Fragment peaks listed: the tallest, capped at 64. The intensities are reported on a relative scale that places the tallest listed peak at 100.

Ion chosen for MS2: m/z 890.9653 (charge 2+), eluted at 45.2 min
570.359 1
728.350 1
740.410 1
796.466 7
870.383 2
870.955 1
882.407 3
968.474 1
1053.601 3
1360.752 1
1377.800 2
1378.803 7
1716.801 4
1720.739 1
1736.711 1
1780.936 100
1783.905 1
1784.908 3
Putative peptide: GSASTPVQGSIPEGKPLR
Assignment confidence: tentative
Runners-up: -
Precursor neutral mass: 1779.916 Da
Interpreted peaks:
796.466 → y7
1053.601 → y10
1377.800 → y13
728.350 → b8
1360.752 → y13-NH3
968.474 → b11-NH3

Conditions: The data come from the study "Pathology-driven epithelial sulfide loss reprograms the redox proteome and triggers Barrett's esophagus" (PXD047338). The analysed material came from Homo sapiens. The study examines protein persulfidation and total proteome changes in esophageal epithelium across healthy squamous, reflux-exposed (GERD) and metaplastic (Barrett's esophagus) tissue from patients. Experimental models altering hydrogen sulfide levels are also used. The sample: material: esophageal biopsy. Protease: trypsin. The instrument used was timsTOF Pro 2.